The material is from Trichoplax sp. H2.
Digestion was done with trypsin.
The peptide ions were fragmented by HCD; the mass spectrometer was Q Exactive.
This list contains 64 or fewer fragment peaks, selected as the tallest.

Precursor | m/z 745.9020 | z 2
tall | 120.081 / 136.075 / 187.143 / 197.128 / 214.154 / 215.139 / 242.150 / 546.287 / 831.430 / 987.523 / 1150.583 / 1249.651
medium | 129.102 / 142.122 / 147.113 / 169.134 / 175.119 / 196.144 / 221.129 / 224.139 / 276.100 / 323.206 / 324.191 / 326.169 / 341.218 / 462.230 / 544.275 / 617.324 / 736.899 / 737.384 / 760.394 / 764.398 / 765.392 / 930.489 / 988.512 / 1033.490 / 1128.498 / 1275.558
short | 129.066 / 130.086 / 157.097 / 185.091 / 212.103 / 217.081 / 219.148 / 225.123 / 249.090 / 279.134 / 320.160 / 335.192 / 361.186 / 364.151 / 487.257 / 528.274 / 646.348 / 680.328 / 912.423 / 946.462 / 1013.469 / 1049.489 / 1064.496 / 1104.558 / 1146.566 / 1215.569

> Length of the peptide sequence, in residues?
The peptide is 14 residues long.

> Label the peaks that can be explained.
175.119 → y1
361.186 → y3
462.230 → y4
646.348 → y6
760.394 → y7
831.430 → y8
987.523 → y10
1150.583 → y11
1249.651 → y12
242.150 → b2
341.218 → b3
224.139 → b2-H2O
225.123 → b2-NH3
323.206 → b3-H2O
324.191 → b3-NH3
487.257 → b4-NH3
544.275 → b5-NH3
214.154 → a2
736.899 → precursor-H2O^2
737.384 → precursor-NH3^2
129.102 → internal-GV-CO
157.097 → internal-GV
187.143 → internal-IT-CO
197.128 → internal-IT-H2O
215.139 → internal-IT
320.160 → internal-VYG
136.075 → Imm-Y

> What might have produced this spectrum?
QIVYGVANAITGER, confident, 99%

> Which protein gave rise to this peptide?
Enoyl reductase (ER) domain-containing protein (TRIADDRAFT_13142, B3S5H8, Trichoplax adhaerens), residues 233 to 246.